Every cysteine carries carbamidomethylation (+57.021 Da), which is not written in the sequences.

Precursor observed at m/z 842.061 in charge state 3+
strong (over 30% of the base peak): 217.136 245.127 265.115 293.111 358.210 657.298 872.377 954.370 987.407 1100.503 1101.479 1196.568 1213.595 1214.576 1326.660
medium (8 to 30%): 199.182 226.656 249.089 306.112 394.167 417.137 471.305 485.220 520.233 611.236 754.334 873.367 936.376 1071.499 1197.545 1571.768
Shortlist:
#1 YETM[Oxidation]GLENPFILIDTNHDNSGK (prob. 0.90)
Elemental formula: C109H166N28O39S
Intensity explained: 69%
Species: Streptococcus pneumoniae
Neutral mass: 2523.161 Da
Explained peaks: y5 = 520.233; y6 = 657.298; y8 = 872.377; y9 = 987.407; y10 = 1100.503; y11 = 1213.595; y12 = 1326.660; b2 = 293.111; b3 = 394.167; b8 = 954.370; y11-NH3 = 1196.568; b8-H2O = 936.376; a2 = 265.115; int. PF = 245.127; int. TM[Oxidation] = 249.089; int. TM[Oxidation]G = 306.112; int. PFI = 358.210

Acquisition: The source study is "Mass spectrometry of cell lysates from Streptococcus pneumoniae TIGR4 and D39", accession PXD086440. Organisms in this study: Streptococcus pneumoniae TIGR4 and Streptococcus pneumoniae D39. The sample: strain: D39; genotype: wild type; material: cell lysate; extract: size-exclusion fractions 4-5, >10 kDa, SDS-PAGE band. Cleavage enzyme: trypsin. The mass spectrometer used for acquisition was Q Exactive HF.